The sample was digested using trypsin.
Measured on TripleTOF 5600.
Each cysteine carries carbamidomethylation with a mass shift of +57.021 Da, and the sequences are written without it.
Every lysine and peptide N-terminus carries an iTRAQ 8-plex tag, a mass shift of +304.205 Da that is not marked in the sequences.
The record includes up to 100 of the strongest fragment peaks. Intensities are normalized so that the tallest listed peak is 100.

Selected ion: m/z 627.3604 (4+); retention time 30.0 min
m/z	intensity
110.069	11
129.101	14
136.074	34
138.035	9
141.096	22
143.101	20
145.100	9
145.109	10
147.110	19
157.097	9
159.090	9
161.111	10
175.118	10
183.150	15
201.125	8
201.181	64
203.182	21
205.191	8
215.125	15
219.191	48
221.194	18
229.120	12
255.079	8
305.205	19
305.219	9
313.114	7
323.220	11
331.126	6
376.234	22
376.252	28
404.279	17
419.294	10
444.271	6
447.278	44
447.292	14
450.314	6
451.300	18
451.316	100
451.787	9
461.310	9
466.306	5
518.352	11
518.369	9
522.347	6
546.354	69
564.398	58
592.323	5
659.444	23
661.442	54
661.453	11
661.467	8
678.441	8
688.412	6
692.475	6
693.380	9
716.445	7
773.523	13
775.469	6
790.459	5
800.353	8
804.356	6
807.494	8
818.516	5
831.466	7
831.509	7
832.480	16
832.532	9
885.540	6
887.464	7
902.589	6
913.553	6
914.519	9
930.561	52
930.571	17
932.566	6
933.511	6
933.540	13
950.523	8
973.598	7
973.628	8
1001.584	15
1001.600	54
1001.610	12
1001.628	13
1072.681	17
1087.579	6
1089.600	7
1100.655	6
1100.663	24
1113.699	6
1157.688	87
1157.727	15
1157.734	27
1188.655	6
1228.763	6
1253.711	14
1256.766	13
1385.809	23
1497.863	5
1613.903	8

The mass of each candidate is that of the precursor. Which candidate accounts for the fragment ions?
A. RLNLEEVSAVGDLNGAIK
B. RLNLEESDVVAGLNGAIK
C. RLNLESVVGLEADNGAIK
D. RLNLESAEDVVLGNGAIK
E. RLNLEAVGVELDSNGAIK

Choose E, RLNLEAVGVELDSNGAIK. The matched b and y ions number 4 for A, 4 for B, 4 for C, 4 for D and 11 for E.

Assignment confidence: 99%
Ions assigned: 451.316 y1; 564.398 y2; 447.278 y6^2; 461.310 b1; 930.571 b5; 1001.600 b6; 1100.663 b7; 1157.688 b8; 1256.766 b9; 1385.809 b10; 1613.903 b12; 913.553 b5-NH3; 1228.763 a9